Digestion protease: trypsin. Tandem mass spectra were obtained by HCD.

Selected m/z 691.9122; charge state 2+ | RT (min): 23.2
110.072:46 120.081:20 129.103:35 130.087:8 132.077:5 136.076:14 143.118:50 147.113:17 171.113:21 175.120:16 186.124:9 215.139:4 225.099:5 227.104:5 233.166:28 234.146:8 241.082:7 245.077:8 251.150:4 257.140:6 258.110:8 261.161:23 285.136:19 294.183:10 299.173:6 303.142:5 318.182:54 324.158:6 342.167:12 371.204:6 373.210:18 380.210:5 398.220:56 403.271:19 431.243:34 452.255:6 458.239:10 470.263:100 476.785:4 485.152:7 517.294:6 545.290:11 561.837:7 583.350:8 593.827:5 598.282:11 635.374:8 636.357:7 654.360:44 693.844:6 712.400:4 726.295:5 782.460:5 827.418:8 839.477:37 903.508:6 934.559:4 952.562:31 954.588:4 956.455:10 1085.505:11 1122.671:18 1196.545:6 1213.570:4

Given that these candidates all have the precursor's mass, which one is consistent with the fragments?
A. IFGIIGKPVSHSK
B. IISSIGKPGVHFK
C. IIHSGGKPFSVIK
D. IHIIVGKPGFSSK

A, sequence IFGIIGKPVSHSK. Matched b and y ions by option: 14 for A, 4 for B, 2 for C and 4 for D.

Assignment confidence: 0.99
Fragment assignments: 110.072 = immonium H, 120.081 = immonium F, 129.103 = y1-H2O, 130.087 = y1-NH3, 147.113 = y1, 233.166 = a2, 234.146 = y2, 261.161 = b2, 318.182 = b3, 371.204 = y3, 458.239 = y4, 476.785 = y9^2, 561.837 = y11^2, 635.374 = y12^2, 654.360 = y6, 782.460 = y7, 839.477 = y8, 934.559 = y9-H2O, 952.562 = y9, 1122.671 = y11
Likely interfering peptide: AVQEEDELPPEK [z=2] - 171.113 = b2, 299.173 = b3, 373.210 = y3, 470.263 = y4, 583.350 = y5, 827.418 = y7, 956.455 = y8, 1085.505 = y9, 1213.570 = y10